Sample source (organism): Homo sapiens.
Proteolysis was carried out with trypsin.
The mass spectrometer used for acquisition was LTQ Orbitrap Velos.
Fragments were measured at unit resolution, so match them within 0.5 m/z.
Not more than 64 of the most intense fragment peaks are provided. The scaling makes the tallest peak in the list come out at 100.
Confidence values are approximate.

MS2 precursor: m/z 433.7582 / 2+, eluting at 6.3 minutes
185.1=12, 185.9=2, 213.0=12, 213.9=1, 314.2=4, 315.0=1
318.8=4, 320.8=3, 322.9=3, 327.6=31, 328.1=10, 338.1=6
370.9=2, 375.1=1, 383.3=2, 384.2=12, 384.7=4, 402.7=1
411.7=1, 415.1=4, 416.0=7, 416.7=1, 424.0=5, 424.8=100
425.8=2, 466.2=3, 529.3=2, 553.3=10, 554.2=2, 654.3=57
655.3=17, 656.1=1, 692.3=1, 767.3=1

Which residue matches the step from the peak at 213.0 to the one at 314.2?
The residue matching the gap of 101.2 is threonine (T), residue mass 101.0.

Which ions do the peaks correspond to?
185.1	a2
213.0	b2
314.2	b3
318.8	y5-H2O(2+)
327.6	y5(2+)
338.1	y2
384.7	y6(2+)
424.8	parent-H2O(2+)
466.2	y3
529.3	b5
553.3	y4
554.2	y4+i
654.3	y5
655.3	y5+i
692.3	b6

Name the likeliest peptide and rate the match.
VLTSKYR
Estimated probability: 99%

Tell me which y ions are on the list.
y2, y3, y4, y5 and y6.

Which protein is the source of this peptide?
Hemoglobin subunit alpha (HBA1, P69905), residues 136 to 142; the same sequence is also encoded elsewhere (other genes: 1).